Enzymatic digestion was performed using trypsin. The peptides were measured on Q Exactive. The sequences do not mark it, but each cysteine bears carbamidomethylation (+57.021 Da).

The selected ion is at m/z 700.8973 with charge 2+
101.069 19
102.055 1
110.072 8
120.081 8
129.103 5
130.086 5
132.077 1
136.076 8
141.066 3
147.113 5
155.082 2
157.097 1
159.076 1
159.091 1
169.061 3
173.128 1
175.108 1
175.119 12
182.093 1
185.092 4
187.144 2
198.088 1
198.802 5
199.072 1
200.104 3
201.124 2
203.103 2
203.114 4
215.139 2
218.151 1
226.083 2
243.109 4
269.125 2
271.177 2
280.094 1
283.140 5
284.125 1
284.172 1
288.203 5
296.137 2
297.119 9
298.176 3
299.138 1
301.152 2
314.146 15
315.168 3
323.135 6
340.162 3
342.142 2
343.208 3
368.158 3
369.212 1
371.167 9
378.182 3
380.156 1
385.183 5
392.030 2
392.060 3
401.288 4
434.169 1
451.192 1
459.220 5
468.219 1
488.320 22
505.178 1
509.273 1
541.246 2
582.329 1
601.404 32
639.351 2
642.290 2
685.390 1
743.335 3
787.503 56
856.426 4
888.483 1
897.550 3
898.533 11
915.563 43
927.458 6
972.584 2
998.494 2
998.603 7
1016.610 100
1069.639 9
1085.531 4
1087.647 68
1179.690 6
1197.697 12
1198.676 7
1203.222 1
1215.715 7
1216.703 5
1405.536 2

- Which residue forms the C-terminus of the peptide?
  Arginine (R)

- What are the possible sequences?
  ANQATQSVLSLLR [99%]

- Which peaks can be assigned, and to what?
  169.061 = b2-NH3 | 173.128 = internal LS-CO | 175.119 = y1 | 200.104 = internal QA | 201.124 = internal LS | 243.109 = internal NQ | 271.177 = y2-NH3 | 283.140 = internal QAT-H2O | 288.203 = y2 | 296.137 = b3-H2O | 297.119 = b3-NH3 | 301.152 = internal QAT | 314.146 = b3 | 315.168 = internal QSV | 368.158 = b4-NH3 | 385.183 = b4 | 401.288 = y3 | 468.219 = b5-H2O | 488.320 = y4 | 601.404 = y5 | 787.503 = y7 | 897.550 = y8-H2O | 898.533 = y8-NH3 | 915.563 = y8 | 998.603 = y9-H2O | 1016.610 = y9 | 1069.639 = y10-H2O | 1087.647 = y10 | 1197.697 = y11-H2O | 1198.676 = y11-NH3 | 1215.715 = y11

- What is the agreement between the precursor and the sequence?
  Referenced to the computed m/z of 700.8964, the error is +1.2 ppm.